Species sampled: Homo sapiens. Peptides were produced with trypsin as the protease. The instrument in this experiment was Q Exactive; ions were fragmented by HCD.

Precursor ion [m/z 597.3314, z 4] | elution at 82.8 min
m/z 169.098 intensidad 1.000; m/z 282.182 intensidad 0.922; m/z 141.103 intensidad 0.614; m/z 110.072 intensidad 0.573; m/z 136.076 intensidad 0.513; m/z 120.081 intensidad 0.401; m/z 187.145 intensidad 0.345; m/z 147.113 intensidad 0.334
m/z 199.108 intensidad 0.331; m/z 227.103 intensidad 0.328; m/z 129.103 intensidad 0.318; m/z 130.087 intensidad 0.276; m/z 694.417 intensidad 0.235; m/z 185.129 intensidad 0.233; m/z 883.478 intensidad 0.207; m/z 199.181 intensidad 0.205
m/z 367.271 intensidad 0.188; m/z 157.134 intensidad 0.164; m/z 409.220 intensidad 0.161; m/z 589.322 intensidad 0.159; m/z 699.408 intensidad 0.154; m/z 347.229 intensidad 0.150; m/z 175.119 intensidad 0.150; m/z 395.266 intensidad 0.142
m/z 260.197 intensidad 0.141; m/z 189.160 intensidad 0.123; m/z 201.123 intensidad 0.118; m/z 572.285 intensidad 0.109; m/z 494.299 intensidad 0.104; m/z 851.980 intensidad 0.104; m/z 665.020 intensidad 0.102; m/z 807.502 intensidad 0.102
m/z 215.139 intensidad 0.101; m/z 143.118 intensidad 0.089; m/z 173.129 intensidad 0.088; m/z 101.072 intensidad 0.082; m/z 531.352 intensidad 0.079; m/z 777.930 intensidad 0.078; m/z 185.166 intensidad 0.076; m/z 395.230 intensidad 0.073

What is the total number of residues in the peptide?
A total of 21 residues.

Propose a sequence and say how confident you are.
{"PALLPEPNHVM[Oxidation]LNHLYALSIK": 0.95}

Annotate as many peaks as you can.
110.07 [imm. H], 129.10 [y1-H2O], 130.09 [y1-NH3], 136.08 [imm. Y], 141.10 [a2], 147.11 [y1], 157.13 [int AL-CO], 169.10 [b2], 173.13 [int LS-CO], 185.13 [int AL], 199.11 [int PE-CO], 201.12 [int LS], 227.10 [int PE], 260.20 [y2], 282.18 [b3], 347.23 [y3], 367.27 [a4], 395.27 [b4], 531.35 [y5], 589.32 [y15³⁺], 694.42 [y6], 777.93 [y13²⁺], 807.50 [y7], 883.48 [y15²⁺]